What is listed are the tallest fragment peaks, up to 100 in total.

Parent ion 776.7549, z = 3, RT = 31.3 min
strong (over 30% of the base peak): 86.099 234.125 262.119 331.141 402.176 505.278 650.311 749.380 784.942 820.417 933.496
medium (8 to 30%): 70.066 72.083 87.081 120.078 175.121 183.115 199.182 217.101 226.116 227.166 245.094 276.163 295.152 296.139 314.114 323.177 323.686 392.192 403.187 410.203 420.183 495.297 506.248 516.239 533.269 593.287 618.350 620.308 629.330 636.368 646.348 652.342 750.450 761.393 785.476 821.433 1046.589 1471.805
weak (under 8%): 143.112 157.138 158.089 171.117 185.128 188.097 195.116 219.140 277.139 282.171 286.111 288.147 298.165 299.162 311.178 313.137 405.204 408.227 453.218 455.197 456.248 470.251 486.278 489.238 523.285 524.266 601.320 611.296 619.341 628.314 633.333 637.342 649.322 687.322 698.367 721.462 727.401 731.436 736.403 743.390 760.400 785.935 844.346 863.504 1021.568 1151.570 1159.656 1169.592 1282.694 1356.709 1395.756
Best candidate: NFSAIINPPQSIILAVGSTETR
Conf.: firm, 99%
PTMs: none
Elemental formula: C103H170N28O33
Mass error: -2.4 ppm
Matched intensity: 72%
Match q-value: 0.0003
Source protein: Acetyltransferase component of pyruvate dehydrogenase complex (LOC100576646, A0A7M7MQF4)
Position in protein: 431-452
Species: Apis mellifera
Stretches of unproven order: N1-F2, S3-A4, P9-S11
Interpreted peaks: 175.121 -> y1 +R, 276.163 -> y2 +T, 405.204 -> y3 +E, 506.248 -> y4 +T, 593.287 -> y5 +S, 650.311 -> y6 +G, 749.380 -> y7 +V, 820.417 -> y8 +A, 933.496 -> y9 +L, 1046.589 -> y10 +I, 1159.656 -> y11 +I, 1471.805 -> y14 +PQS, 736.403 -> y14++, 784.942 -> y15++ +P, 262.119 -> b2 +NF, 420.183 -> b4 +SA, 533.269 -> b5 +I, 646.348 -> b6 +I, 760.400 -> b7 +N, 1169.592 -> b11, 1282.694 -> b12 +I, 1395.756 -> b13 +I, 158.089 -> y1-NH3, 489.238 -> y4-NH3, 288.147 -> y5-H2O++, 1356.709 -> y13-H2O, 727.401 -> y14-H2O++, 245.094 -> b2-NH3, 331.141 -> b3-H2O, 402.176 -> b4-H2O, 516.239 -> b5-NH3, 629.330 -> b6-NH3, 743.390 -> b7-NH3, 1151.570 -> b11-H2O, 234.125 -> a2, 392.192 -> a4, 505.278 -> a5, 618.350 -> a6, 185.128 -> int AI, 195.116 -> int PP, 226.116 -> int PQ, 410.203 -> int PPQS, 523.285 -> int PPQSI, 636.368 -> int PPQSII, 70.066 -> P immonium, 72.083 -> V immonium, 86.099 -> L/I immonium, 120.078 -> F immonium, 821.433 -> y8 isotope

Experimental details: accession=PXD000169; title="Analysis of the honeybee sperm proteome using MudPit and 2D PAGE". The sample under study is from Apis mellifera. Recorded for this sample: material: sperm; time: adult male, 2-3 weeks after emergence; method: MudPIT, strong cation exchange then C18, Agilent QTOF. Proteins were cut into peptides with trypsin.